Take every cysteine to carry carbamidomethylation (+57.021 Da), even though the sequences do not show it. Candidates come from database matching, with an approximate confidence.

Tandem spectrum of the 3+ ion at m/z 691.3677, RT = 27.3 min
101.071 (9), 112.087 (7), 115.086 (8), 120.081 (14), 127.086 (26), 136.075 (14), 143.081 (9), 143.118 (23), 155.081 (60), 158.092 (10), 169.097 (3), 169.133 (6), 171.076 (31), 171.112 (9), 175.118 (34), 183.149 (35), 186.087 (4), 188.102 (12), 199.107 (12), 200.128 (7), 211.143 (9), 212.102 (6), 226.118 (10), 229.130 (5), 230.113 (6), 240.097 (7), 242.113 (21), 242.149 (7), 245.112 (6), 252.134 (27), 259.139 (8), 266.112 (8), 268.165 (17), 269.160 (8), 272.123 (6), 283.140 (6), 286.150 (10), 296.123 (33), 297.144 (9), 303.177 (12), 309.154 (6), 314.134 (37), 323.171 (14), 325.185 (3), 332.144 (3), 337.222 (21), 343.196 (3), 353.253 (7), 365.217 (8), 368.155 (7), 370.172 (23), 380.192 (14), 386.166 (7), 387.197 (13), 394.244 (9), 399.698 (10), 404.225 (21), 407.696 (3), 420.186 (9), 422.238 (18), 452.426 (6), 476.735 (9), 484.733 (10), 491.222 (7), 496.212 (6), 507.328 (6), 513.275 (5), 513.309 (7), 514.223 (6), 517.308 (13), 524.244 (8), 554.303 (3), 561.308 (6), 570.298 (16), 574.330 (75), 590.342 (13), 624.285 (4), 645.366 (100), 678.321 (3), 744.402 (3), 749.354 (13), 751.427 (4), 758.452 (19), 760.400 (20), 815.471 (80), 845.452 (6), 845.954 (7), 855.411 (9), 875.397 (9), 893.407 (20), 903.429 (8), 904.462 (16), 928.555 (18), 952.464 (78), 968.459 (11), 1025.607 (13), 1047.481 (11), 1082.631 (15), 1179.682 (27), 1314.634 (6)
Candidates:
#1 GSP[+15.9949]GAQGPPGAPGPLGIAGITGAR, medium
Measured neutral mass: 2071.081 Da
Matched peaks: 175.118: y1 | 303.177: y3 | 404.225: y4 | 517.308: y5 | 574.330: y6 | 645.366: y7 | 758.452: y8 | 815.471: y9 | 928.555: y10 | 1025.607: y11 | 513.309: y11++ | 1082.631: y12 | 1179.682: y13 | 590.342: y13++ | 751.427: y17++ | 386.166: b5 | 514.223: b6 | 893.407: b11 | 1047.481: b13 | 1314.634: b16 | 158.092: y1-NH3 | 229.130: y2-NH3 | 286.150: y3-NH3 | 387.197: y4-NH3 | 240.097: b3-H2O | 368.155: b5-H2O | 496.212: b6-H2O | 875.397: b11-H2O | 230.113: a3 | 226.118: internal-PGA | 242.113: internal-P[+15.9949]GA | 242.149: internal-GIA | 252.134: internal-GPP | 268.165: internal-GPL | 283.140: internal-QGP | 309.154: internal-GPPG | 323.171: internal-PPGA | 325.185: internal-GPLG | 343.196: internal-AGIT | 365.217: internal-PGPL | 370.172: internal-P[+15.9949]GAQ | 380.192: internal-QGPP | 422.238: internal-PGPLG | 524.244: internal-P[+15.9949]GAQGP | 101.071: Imm-Q | 112.087: Imm-R-NH3

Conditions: Species sampled: Homo sapiens. Recorded for this sample: material: normal palmar fascia explant tissue; clinical group: normal (carpal tunnel surgery control). Cleavage enzyme: trypsin. Acquired on Q Exactive.